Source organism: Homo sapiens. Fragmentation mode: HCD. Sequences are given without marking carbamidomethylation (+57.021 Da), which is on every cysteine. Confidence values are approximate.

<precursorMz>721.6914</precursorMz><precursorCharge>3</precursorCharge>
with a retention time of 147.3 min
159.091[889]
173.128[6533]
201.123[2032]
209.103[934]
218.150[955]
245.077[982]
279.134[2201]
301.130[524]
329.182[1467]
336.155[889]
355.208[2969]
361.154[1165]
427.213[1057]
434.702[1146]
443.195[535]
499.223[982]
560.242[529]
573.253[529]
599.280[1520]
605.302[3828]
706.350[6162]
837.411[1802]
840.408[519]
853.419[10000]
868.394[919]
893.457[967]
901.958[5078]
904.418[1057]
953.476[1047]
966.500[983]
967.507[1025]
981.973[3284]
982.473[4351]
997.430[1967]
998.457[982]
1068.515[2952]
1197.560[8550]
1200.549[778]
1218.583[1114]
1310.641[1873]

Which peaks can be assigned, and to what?
218.15 is y2 +AK; 355.21 is y3 +H; 605.30 is y5 +SY; 706.35 is y6 +T; 853.42 is y7 +F; 427.21 is y7^2+; 966.50 is y8 +I; 901.96 is y15^2+; 981.97 is y16^2+ +C; 201.12 is b2 +SL; 361.15 is b3 +C; 840.41 is b7; 953.48 is b8 +I; 1068.52 is b9 +D; 1197.56 is b10 +E; 599.28 is b10^2+; 1310.64 is b11 +I; 173.13 is a2; 209.10 is int HA; 245.08 is int DE; 301.13 is int YH; 336.16 is int FTS; 967.51 is y8 isotope; 982.47 is y16^2+ isotope

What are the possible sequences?
SLCPRPEIDEIFTSYHAK
Certainty: very high
Alternatives: none in contention